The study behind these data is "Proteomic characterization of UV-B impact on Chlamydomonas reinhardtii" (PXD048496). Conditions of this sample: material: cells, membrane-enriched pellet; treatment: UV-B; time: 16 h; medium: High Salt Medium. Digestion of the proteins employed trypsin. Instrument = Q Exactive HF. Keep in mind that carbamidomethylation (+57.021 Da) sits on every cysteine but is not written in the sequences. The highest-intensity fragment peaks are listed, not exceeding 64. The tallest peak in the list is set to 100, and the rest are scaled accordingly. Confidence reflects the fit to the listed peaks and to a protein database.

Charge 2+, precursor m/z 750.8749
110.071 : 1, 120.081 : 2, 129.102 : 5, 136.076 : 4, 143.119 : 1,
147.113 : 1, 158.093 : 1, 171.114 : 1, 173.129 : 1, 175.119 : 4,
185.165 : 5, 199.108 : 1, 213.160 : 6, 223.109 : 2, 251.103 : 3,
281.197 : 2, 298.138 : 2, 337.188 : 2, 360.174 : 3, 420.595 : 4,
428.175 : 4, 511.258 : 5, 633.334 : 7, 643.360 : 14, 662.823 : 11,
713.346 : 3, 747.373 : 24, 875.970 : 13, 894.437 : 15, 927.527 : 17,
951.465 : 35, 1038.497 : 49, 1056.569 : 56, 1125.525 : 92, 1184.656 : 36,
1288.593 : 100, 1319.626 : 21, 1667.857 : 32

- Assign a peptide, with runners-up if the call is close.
  LVYSSGFNSGSLGGR (confidence 99%)

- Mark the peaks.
  immonium F	120.08
immonium Y	136.08
internal-LG-CO	143.12
y1-NH3	158.09
internal-LG	171.11
y1	175.12
a2	185.17
b2	213.16
internal-YS-CO	223.11
internal-YS	251.10
y7	633.33
y8	747.37
y9	894.44
y10	951.47
y11	1038.50
y12	1125.53
y13	1288.59

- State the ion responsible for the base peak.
  m/z 1288.593 is due to y13, that is, the last 13 residues (YSSGFNSGSLGGR), charge 1+.

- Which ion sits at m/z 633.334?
  m/z 633.334: y7, the last 7 residues (SGSLGGR), charge 1+.

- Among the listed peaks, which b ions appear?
  b2.